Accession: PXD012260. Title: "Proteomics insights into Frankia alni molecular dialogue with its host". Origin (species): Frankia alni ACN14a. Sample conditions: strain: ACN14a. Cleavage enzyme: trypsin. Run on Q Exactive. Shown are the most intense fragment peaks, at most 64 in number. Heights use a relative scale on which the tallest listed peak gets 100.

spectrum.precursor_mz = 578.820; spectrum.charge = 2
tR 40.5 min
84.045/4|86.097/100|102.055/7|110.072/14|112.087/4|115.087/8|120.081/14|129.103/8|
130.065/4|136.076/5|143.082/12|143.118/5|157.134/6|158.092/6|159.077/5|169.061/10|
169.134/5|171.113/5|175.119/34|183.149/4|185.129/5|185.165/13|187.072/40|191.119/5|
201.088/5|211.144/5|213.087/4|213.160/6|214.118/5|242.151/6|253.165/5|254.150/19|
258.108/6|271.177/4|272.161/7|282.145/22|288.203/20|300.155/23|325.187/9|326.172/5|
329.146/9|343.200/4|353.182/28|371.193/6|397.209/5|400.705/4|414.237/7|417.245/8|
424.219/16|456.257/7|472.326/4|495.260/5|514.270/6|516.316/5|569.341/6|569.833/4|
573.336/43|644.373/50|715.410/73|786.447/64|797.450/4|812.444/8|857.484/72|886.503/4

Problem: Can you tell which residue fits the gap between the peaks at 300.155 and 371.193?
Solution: The step is 71.038; alanine (A) has residue mass 71.037 and matches it.

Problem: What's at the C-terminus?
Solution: Arginine [R].

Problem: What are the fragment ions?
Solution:
- 175.119: y1
- 288.203: y2
- 417.245: y3
- 516.316: y4
- 573.336: y5
- 644.373: y6
- 715.410: y7
- 786.447: y8
- 857.484: y9
- 187.072: b2
- 300.155: b3
- 371.193: b4
- 158.092: y1-NH3
- 271.177: y2-NH3
- 169.061: b2-H2O
- 282.145: b3-H2O
- 353.182: b4-H2O
- 424.219: b5-H2O
- 495.260: b6-H2O
- 102.055: a1
- 159.077: a2
- 272.161: a3
- 343.200: a4
- 115.087: internal AA-CO
- 143.082: internal AA
- 143.118: internal GI-CO
- 157.134: internal IA-CO
- 171.113: internal GI
- 185.129: internal IA
- 214.118: internal AAA
- 242.151: internal GIA
- 84.045: imm E-H2O
- 86.097: imm L/I
- 112.087: imm R-NH3

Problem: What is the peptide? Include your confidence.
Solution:
1. EGIAAAAGVELR [0.99]

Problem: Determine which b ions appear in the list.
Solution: b2, b3 and b4.